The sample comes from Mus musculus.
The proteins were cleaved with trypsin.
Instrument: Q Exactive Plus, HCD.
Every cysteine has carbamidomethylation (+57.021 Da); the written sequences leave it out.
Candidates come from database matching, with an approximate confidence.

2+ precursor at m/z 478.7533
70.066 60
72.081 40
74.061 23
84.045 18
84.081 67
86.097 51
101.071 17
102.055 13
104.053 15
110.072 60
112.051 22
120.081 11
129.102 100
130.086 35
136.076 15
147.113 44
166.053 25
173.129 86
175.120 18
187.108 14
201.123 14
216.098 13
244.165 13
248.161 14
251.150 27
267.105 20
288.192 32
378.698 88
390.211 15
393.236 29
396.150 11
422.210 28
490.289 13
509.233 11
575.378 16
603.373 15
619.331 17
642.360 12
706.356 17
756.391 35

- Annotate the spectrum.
  y1-H2O = 129.102 | y6++ = 378.698 | a2 = 173.129 | imm. K-NH3 = 84.081 | imm. H = 110.072 | imm. L/I = 86.097 | y1 = 147.113 | imm. V = 72.081 | y1-NH3 = 130.086 | y6 = 756.391 | a1 = 74.061 | imm. E-H2O = 84.045 | y5 = 619.331 | y2 = 248.161 | b2 = 201.123 | imm. E = 102.055 | y4 = 490.289 | int(HEEL) = 509.233 | int(HEE) = 396.150

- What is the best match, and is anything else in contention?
  TVHEELTK
P(correct): 90%
Alternative assignments: n/a

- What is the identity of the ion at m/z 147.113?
  What appears at m/z 147.113 is y1, namely the last residue (K), charge 1+.